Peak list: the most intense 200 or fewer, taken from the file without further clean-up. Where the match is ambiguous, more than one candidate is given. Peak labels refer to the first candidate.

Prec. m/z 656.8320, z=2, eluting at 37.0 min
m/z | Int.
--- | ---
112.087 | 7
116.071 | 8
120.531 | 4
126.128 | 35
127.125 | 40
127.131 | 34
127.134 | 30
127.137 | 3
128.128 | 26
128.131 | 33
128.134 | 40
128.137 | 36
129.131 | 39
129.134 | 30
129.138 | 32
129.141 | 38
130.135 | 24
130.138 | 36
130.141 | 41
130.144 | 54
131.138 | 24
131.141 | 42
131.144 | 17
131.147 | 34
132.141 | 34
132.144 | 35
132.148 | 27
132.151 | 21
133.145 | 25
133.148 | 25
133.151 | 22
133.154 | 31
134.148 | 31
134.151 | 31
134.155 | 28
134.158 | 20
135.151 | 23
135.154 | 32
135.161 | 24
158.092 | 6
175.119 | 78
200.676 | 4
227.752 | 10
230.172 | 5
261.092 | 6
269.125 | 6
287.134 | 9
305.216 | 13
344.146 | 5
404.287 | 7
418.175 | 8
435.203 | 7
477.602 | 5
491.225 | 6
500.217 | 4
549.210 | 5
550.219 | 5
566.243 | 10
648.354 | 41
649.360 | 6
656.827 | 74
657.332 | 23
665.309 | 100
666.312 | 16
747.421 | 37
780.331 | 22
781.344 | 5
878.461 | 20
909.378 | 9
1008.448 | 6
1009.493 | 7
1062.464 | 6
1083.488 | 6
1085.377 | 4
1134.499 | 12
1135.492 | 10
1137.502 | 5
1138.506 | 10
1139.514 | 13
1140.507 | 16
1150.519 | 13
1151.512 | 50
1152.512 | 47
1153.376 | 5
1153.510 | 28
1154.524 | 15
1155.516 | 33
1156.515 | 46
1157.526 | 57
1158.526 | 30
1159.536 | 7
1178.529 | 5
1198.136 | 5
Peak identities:
y1 +R 175.12
y3 +ME 435.20
y4 +M 566.24
y5 +V 665.31
y6 +D 780.33
y7 +E 909.38
b1 +(+304.21)-V 404.29
b3 +ED 648.35
b4 +V 747.42
b5 +M 878.46
b6 +M 1009.49
y1-NH3 158.09
y2-NH3 287.13
y3-NH3 418.18
y4-NH3 549.21
prec++ 656.83
int. ME 261.09
int. EDV 344.15
imm(R-NH3) 112.09
whole tag 305.22
tag reporter 126.13
tag reporter 127.13
tag reporter 127.13
tag reporter 127.13
tag reporter 127.14
tag reporter 128.13
tag reporter 128.13
tag reporter 128.13
tag reporter 128.14
tag reporter 129.13
tag reporter 129.13
tag reporter 129.14
tag reporter 129.14
tag reporter 130.14
tag reporter 130.14
tag reporter 130.14
tag reporter 130.14
tag reporter 131.14
tag reporter 131.14
tag reporter 131.14
tag reporter 131.15
tag reporter 132.14
tag reporter 132.14
tag reporter 132.15
tag reporter 132.15
tag reporter 133.15
tag reporter 133.15
tag reporter 133.15
tag reporter 133.15
tag reporter 134.15
tag reporter 134.15
tag reporter 134.16
tag reporter 134.16
tag reporter 135.15
tag reporter 135.15
tag reporter 135.16
b3 iso1 649.36
prec++ iso1 657.33
y5 iso1 666.31
Peptide call: (+304.21)-VEDVMMER
Reliability: 0.99
Monoisotopic mass: 1311.6487 Da
Mass error: +0.5 ppm
Intensity explained: 77%
Source protein: Laminin subunit beta-1 (LAMB1, P07942)
Position in protein: 1356-1363
Observed mass: 1311.649 Da

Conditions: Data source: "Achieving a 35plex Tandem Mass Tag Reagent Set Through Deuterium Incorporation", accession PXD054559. The sample originates from Homo sapiens. The proteins had been digested by trypsin. Fragmentation used: HCD.